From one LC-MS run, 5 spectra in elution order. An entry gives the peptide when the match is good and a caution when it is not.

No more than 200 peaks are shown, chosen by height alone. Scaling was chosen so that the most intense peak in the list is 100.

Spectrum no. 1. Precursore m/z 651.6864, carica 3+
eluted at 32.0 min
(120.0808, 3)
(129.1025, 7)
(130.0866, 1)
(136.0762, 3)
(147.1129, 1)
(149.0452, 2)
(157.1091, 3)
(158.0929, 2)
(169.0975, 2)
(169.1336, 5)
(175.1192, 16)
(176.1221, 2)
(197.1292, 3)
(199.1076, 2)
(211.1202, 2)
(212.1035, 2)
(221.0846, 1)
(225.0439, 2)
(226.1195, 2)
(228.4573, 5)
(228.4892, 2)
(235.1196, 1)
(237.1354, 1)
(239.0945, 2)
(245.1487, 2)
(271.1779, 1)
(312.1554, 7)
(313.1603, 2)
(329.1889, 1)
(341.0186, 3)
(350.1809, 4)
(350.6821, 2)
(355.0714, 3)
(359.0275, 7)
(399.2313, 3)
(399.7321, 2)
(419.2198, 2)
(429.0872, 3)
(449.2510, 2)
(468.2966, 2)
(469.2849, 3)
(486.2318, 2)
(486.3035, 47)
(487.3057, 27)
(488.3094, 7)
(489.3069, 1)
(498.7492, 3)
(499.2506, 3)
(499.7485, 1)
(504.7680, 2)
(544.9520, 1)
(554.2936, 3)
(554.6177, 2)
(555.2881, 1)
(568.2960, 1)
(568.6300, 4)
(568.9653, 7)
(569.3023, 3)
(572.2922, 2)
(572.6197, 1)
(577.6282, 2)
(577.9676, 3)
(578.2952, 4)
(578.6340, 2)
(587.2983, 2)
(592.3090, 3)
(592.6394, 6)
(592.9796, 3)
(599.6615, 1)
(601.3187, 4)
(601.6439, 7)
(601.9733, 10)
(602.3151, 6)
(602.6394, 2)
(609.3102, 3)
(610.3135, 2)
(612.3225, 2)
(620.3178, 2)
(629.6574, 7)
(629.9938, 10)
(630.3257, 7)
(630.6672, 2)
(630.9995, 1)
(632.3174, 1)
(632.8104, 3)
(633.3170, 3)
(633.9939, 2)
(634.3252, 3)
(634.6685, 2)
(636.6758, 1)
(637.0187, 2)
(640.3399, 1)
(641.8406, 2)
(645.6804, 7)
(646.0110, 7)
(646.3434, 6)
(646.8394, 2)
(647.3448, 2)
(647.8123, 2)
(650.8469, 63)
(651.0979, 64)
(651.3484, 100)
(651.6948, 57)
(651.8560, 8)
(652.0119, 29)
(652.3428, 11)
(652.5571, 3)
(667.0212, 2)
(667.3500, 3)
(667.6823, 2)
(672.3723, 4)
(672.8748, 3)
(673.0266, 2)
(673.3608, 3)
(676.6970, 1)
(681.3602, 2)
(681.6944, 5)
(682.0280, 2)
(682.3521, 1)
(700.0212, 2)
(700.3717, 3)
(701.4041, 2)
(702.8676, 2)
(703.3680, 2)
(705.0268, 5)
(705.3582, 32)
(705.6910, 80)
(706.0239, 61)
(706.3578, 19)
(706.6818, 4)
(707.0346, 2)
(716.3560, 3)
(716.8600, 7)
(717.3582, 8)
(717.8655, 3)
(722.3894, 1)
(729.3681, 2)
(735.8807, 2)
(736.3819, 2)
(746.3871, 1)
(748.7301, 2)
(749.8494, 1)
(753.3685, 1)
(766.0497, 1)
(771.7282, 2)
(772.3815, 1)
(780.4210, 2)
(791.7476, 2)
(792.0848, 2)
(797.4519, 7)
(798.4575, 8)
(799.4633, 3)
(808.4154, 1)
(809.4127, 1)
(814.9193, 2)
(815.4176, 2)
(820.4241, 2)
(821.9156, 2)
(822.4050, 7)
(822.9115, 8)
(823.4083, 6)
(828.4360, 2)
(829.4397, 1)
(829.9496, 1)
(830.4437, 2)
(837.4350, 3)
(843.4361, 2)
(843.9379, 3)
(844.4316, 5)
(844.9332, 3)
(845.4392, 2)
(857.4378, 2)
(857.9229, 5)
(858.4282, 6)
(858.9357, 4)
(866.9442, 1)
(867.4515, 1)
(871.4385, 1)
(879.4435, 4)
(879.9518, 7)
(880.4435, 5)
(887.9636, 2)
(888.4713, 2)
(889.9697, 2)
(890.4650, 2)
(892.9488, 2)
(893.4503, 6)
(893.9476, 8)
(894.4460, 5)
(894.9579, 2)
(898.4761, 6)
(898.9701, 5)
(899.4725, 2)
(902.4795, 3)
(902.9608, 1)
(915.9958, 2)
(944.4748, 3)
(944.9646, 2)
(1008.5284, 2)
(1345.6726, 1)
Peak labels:
| m/z | ion |
|---|---|
| 175.1192 | y1 |
| 245.1487 | y4++ |
| 746.3871 | y6 |
| 672.3723 | y12++ |
| 780.4210 | y14++ |
| 898.4761 | y16++ |
| 609.3102 | b5 |
| 722.3894 | b6 |
| 1008.5284 | b9 |
| 504.7680 | b9++ |
| 554.2936 | b10++ |
| 157.1091 | y1-H2O |
| 158.0929 | y1-NH3 |
| 729.3681 | y6-NH3 |
| 828.4360 | y7-NH3 |
| 889.9697 | y16-NH3++ |
| 705.3582 | b6-NH3 |
| 645.6804 | parent-NH3+++ |
| 651.3484 | parent+++ |
| 176.1221 | y1 isotope |
| 610.3135 | b5 isotope |
| 646.0110 | parent-NH3+++ isotope |
| 646.3434 | parent-NH3+++ 2nd isotope |
| 672.8748 | y12++ isotope |
| 706.3578 | b6-NH3 isotope |
| 829.4397 | y7-NH3 isotope |
| 890.4650 | y16-NH3++ isotope |
| 898.9701 | y16++ isotope |
| 899.4725 | y16++ 2nd isotope |
Proposed peptide: RHVTDLTGQVVQEGTRR via the M+1 peak, 45%; else other, 55%
Measured neutral mass: 1952.037 Da (M+1 peak)

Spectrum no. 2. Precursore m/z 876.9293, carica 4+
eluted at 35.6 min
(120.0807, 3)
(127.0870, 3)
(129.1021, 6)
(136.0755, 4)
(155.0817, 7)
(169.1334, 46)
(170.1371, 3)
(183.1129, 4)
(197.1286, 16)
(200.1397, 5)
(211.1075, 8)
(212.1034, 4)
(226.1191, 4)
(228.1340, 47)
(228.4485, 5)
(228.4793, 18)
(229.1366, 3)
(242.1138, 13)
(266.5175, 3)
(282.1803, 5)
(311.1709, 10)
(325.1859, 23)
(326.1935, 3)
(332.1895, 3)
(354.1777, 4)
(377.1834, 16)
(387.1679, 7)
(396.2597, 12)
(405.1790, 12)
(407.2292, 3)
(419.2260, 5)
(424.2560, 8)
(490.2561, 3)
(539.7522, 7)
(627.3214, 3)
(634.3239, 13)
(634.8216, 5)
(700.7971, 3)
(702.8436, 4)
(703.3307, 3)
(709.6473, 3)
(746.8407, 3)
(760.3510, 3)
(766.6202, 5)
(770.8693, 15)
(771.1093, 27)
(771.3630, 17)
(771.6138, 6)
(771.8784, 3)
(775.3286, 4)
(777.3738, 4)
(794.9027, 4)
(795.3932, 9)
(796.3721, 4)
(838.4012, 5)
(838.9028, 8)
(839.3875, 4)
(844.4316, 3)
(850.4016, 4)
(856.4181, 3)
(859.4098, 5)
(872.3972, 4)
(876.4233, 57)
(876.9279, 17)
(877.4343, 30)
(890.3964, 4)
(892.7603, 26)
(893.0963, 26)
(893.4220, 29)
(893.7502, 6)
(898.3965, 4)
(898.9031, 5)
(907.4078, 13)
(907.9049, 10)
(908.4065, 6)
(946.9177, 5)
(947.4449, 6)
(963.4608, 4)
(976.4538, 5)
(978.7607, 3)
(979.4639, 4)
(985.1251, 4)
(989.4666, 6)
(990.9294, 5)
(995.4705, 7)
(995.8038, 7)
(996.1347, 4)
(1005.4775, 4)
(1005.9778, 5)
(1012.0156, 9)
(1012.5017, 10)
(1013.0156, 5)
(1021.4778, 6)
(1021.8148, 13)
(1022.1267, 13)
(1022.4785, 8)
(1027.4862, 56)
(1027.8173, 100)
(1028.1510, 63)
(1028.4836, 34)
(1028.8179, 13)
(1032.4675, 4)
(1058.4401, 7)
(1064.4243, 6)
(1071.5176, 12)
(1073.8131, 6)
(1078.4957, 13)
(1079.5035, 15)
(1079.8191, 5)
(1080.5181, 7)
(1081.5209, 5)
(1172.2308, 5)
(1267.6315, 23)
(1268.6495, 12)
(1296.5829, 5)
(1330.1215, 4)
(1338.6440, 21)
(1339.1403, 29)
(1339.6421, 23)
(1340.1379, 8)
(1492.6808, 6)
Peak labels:
| m/z | ion |
|---|---|
| 332.1895 | y3 |
| 419.2260 | y4 |
| 490.2561 | y5 |
| 627.3214 | y6 |
| 856.4181 | y8 |
| 1071.5176 | y10 |
| 1267.6315 | y12 |
| 634.3239 | y12++ |
| 702.8436 | y13++ |
| 794.9027 | y15++ |
| 838.4012 | y16++ |
| 1012.0156 | y19++ |
| 1338.6440 | y25++ |
| 892.7603 | y25+++ |
| 1027.4862 | y29+++ |
| 228.1340 | b2 |
| 325.1859 | b3 |
| 424.2560 | b4 |
| 1005.4775 | b28+++ |
| 129.1021 | y1-H2O |
| 839.3875 | y8-NH3 |
| 1330.1215 | y25-NH3++ |
| 211.1075 | b2-NH3 |
| 407.2292 | b4-NH3 |
| 200.1397 | a2 |
| 396.2597 | a4 |
| 242.1138 | PGS internal |
| 311.1709 | NPV internal |
| 405.1790 | PGSY internal |
| 136.0755 | Y immonium |
| 229.1366 | b2 isotope |
| 634.8216 | y12++ isotope |
| 838.9028 | y16++ isotope |
| 893.0963 | y25+++ isotope |
| 1027.8173 | y29+++ isotope |
| 1028.1510 | y29+++ 2nd isotope |
| 1028.4836 | y29+++ 3rd isotope |
| 1339.1403 | y25++ isotope |
| 1339.6421 | y25++ 2nd isotope |
| 1340.1379 | y25++ 3rd isotope |
Proposed peptide: LNPVPGSYPTQSCHPHLSPSHPVSQTQHASGQK via the M+1 peak, 90%
PTMs: none; Molecular formula: C151H231N47O48S; Taxon: Homo sapiens; Measured neutral mass: 3503.688 Da (M+1 peak)

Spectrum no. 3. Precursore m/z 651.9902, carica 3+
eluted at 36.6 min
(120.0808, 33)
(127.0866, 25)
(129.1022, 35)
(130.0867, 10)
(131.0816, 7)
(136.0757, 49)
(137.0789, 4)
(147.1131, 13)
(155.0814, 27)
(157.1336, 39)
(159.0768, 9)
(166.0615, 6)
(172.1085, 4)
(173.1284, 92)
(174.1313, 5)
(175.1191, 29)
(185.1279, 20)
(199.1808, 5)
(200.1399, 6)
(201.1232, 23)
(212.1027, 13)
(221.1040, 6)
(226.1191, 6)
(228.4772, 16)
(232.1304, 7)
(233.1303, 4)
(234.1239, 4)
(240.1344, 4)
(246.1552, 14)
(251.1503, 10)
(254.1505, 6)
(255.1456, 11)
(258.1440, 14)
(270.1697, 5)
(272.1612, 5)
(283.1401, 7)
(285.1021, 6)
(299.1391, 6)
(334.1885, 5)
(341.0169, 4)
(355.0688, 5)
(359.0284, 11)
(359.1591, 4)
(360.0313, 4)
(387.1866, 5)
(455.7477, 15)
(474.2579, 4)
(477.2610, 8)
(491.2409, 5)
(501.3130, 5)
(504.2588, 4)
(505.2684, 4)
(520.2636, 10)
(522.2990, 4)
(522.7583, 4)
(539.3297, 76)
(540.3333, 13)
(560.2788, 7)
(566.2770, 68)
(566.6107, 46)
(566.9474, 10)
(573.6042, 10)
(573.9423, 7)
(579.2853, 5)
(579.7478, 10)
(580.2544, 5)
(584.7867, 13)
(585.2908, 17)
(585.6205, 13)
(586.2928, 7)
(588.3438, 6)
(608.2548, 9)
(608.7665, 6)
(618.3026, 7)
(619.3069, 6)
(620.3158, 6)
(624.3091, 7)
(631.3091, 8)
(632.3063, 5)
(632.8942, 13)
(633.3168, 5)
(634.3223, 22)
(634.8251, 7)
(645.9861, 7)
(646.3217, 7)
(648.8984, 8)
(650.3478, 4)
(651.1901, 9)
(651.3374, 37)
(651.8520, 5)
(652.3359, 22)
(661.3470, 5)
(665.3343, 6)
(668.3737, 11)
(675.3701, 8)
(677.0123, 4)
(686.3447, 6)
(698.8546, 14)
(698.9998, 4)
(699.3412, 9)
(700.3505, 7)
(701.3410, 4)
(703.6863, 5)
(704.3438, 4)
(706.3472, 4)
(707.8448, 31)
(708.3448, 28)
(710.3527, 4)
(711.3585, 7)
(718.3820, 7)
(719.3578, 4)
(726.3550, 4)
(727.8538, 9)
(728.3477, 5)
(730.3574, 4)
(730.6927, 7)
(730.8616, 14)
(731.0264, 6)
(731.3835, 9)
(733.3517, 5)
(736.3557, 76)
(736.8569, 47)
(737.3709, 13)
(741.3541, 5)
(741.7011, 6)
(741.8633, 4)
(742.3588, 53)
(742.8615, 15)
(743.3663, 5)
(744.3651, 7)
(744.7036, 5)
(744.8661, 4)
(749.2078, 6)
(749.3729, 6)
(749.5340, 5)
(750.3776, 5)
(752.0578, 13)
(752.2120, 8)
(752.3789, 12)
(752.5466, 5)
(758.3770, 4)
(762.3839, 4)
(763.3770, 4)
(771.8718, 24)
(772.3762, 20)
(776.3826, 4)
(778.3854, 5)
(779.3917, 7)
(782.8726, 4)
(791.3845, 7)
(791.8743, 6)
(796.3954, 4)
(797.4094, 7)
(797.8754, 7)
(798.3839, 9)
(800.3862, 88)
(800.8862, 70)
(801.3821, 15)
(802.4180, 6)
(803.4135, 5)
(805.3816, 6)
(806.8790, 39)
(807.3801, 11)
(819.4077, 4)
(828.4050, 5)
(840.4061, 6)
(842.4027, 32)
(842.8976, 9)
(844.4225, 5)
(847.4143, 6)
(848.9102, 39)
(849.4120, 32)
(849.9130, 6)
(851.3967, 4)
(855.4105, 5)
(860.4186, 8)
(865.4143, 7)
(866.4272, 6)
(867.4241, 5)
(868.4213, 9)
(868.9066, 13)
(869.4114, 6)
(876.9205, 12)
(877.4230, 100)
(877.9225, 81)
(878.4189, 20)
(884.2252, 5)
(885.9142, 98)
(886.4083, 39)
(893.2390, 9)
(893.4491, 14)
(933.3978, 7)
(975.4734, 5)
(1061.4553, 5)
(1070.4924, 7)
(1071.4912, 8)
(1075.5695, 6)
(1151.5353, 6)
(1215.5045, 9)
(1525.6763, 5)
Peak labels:
| m/z | ion |
|---|---|
| 175.1191 | y1 |
| 539.3297 | y5 |
| 270.1697 | y5++ |
| 668.3737 | y6 |
| 797.4094 | y7 |
| 477.2610 | y8++ |
| 707.8448 | y12++ |
| 736.3557 | y13++ |
| 771.8718 | y14++ |
| 800.3862 | y15++ |
| 848.9102 | y16++ |
| 566.2770 | y16+++ |
| 877.4230 | y17++ |
| 201.1232 | b2 |
| 258.1440 | b3 |
| 522.2990 | y5-NH3 |
| 791.3845 | y15-H2O++ |
| 791.8743 | y15-NH3++ |
| 840.4061 | y16-NH3++ |
| 868.4213 | y17-H2O++ |
| 868.9066 | y17-NH3++ |
| 240.1344 | b3-H2O |
| 173.1284 | a2 |
| 645.9861 | parent-H2O+++ |
| 212.1027 | GPG internal |
| 226.1191 | PGA internal |
| 283.1401 | GPGA internal |
| 174.1313 | a2 isotope |
| 540.3333 | y5 isotope |
| 566.6107 | y16+++ isotope |
| 566.9474 | y16+++ 2nd isotope |
| 646.3217 | parent-H2O+++ isotope |
| 708.3448 | y12++ isotope |
| 736.8569 | y13++ isotope |
| 772.3762 | y14++ isotope |
| 800.8862 | y15++ isotope |
| 801.3821 | y15++ 2nd isotope |
| 849.4120 | y16++ isotope |
| 849.9130 | y16++ 2nd isotope |
| 869.4114 | y17-NH3++ isotope |
| 877.9225 | y17++ isotope |
| 878.4189 | y17++ 2nd isotope |
Proposed peptide: SLGPGAGPRGC[Trioxidation]REEPGPLR, 85%; else other, 15%
PTMs: trioxidation on C11; Molecular formula: C79H132N28O28S; Taxon: Homo sapiens; Measured neutral mass: 1952.949 Da

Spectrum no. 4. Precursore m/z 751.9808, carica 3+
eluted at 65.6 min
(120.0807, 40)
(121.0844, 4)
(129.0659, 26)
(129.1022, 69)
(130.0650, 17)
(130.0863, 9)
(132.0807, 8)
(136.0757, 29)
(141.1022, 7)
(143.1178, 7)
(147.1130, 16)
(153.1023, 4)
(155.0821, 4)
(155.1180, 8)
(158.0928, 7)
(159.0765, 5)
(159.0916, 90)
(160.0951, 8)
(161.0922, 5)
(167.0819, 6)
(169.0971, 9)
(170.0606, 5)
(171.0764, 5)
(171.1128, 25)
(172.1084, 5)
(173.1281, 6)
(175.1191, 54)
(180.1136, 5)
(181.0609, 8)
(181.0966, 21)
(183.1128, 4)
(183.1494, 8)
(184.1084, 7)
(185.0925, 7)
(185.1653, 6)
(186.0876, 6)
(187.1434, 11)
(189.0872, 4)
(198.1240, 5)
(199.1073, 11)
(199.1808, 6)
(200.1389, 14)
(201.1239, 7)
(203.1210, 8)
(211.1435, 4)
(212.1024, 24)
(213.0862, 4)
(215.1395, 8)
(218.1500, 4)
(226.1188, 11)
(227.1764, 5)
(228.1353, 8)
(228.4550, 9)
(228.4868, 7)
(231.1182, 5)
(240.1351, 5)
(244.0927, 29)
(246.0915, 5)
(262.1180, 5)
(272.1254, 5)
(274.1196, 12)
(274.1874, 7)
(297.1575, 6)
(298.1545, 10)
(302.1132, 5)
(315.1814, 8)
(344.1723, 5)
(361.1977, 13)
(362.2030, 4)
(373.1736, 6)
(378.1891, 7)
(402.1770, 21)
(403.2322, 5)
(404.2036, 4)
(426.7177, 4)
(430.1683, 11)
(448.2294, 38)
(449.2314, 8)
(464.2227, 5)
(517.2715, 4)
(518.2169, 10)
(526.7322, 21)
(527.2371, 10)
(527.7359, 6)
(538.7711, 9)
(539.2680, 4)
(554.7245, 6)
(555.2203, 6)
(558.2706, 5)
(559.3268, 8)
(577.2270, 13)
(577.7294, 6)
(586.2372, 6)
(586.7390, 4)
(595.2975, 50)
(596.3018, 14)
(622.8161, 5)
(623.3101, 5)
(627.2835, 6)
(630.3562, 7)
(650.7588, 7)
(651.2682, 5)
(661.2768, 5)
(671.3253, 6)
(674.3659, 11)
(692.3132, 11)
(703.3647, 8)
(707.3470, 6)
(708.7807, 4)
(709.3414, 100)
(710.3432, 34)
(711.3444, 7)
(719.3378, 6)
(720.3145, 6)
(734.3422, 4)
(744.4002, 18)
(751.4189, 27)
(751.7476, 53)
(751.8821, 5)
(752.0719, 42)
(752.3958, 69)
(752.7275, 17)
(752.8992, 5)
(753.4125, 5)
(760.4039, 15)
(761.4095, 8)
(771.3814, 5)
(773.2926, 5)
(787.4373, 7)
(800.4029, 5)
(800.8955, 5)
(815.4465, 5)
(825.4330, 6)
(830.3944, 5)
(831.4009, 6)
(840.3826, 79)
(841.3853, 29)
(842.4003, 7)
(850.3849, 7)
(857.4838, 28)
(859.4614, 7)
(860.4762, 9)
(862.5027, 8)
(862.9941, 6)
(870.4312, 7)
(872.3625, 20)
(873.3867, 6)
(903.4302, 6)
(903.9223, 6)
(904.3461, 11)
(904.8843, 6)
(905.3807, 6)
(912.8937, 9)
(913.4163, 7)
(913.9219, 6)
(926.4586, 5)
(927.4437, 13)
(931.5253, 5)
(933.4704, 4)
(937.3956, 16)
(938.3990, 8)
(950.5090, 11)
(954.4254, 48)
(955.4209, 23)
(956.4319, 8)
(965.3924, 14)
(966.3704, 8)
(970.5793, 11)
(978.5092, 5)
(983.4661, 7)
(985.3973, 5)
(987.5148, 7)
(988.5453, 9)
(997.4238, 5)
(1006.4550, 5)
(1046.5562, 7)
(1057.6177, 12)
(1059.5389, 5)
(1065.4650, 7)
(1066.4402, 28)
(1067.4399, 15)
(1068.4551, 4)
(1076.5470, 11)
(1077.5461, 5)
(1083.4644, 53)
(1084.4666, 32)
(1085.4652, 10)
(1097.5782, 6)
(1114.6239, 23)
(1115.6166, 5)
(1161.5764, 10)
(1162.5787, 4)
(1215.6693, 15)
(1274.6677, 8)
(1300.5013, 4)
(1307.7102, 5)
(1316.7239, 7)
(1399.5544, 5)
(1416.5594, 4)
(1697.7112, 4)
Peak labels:
| m/z | ion |
|---|---|
| 175.1191 | y1 |
| 361.1977 | y2 |
| 448.2294 | y3 |
| 595.2975 | y4 |
| 298.1545 | y4++ |
| 709.3414 | y5 |
| 840.3826 | y6 |
| 954.4254 | y7 |
| 1083.4644 | y8 |
| 912.8937 | y15++ |
| 129.0659 | b2 |
| 244.0927 | b3 |
| 430.1683 | b4 |
| 558.2706 | b5 |
| 661.2768 | b6 |
| 872.3625 | b8 |
| 586.2372 | b11++ |
| 1300.5013 | b12 |
| 650.7588 | b12++ |
| 773.2926 | b14++ |
| 158.0928 | y1-NH3 |
| 344.1723 | y2-NH3 |
| 692.3132 | y5-NH3 |
| 937.3956 | y7-NH3 |
| 1065.4650 | y8-H2O |
| 1066.4402 | y8-NH3 |
| 577.2270 | b11-H2O++ |
| 402.1770 | a4 |
| 184.1084 | PN-CO internal |
| 212.1024 | PN internal |
| 246.0915 | NM internal |
| 262.1180 | NF internal |
| 274.1196 | SW internal |
| 302.1132 | DW internal |
| 315.1814 | WK internal |
| 120.0807 | F immonium |
| 159.0916 | W immonium |
| 121.0844 | F immonium isotope |
| 160.0951 | W immonium isotope |
| 362.2030 | y2 isotope |
| 449.2314 | y3 isotope |
| 577.7294 | b11-H2O++ isotope |
| 586.7390 | b11++ isotope |
| 596.3018 | y4 isotope |
| 710.3432 | y5 isotope |
| 711.3444 | y5 2nd isotope |
| 841.3853 | y6 isotope |
| 938.3990 | y7-NH3 isotope |
| 955.4209 | y7 isotope |
| 956.4319 | y7 2nd isotope |
| 1067.4399 | y8-NH3 isotope |
| 1084.4666 | y8 isotope |
| 1085.4652 | y8 2nd isotope |
Proposed peptide: AGDWKCPNP[Oxidation]T[Dehydrated]CENMNFSWR, 70%; else AGDW[Oxidation]KCPNPT[Dehydrated]CENMNFSWR, 15%; else other, 15%
Positional isomers that this scan does not fully resolve.
Taxon: Homo sapiens; Measured neutral mass: 2252.921 Da

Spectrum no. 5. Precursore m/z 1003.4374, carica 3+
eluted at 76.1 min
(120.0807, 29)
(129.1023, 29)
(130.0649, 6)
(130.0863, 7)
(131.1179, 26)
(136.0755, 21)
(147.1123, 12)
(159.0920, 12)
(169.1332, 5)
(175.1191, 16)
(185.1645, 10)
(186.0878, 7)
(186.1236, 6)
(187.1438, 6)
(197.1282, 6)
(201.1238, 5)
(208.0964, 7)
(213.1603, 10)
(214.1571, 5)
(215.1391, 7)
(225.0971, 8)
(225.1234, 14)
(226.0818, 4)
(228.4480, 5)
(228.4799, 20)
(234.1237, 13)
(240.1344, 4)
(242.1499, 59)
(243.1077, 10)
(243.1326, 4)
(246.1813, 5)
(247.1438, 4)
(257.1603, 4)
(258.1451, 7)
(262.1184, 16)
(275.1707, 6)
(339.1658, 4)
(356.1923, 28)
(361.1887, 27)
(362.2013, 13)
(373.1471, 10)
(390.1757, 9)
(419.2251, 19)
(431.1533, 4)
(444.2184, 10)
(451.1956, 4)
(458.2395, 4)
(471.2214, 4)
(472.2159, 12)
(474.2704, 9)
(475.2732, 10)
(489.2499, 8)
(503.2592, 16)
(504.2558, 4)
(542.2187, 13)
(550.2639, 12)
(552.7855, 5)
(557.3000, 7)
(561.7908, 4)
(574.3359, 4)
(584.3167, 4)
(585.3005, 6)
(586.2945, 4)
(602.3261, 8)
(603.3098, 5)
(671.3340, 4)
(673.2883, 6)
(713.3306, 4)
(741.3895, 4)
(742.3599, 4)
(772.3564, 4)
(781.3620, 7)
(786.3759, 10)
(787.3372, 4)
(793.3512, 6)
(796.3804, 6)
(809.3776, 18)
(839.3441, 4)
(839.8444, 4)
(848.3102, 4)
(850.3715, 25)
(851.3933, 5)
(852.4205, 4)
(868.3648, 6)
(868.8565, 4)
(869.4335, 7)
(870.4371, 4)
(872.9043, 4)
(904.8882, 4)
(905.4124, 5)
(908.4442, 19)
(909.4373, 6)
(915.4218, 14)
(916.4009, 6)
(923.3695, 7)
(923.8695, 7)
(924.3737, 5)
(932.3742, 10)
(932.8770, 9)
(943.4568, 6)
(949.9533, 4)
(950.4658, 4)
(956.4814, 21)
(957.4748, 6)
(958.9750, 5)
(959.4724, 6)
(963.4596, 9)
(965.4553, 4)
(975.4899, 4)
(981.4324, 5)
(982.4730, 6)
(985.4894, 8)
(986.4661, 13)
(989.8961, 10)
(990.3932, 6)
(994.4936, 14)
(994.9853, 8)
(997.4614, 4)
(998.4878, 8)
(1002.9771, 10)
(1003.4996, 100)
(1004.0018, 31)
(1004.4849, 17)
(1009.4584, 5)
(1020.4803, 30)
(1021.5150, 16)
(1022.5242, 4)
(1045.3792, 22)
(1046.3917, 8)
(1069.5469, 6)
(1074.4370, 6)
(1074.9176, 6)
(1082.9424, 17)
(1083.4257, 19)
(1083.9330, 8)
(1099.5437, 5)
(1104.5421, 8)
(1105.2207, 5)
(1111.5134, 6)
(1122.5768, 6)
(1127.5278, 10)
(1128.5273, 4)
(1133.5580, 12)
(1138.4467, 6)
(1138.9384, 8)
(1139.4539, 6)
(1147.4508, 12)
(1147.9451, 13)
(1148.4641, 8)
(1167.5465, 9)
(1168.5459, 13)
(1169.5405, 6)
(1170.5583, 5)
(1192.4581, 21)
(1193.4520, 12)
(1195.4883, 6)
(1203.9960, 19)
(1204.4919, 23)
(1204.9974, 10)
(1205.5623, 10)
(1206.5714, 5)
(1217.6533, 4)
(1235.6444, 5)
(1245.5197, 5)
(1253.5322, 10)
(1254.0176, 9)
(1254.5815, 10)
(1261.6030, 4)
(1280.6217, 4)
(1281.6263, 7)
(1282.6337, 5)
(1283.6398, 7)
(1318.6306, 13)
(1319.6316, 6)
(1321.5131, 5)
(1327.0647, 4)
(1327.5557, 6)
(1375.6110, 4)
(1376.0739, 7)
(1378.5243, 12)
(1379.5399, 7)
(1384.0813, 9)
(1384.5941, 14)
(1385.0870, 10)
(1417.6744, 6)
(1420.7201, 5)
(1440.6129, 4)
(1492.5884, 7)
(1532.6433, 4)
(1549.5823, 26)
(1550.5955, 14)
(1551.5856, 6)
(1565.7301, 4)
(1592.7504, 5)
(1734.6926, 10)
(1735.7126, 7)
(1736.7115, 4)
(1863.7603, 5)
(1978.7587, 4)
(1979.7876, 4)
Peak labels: no ion series assigned
Proposed peptide: unknown
Measured neutral mass: 3007.290 Da

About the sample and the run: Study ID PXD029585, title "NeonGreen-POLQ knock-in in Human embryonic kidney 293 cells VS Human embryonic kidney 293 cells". The sample was sourced from Homo sapiens. The peptides result from digestion with trypsin. Peptides were fragmented with HCD and the spectra were recorded on Orbitrap Exploris 480.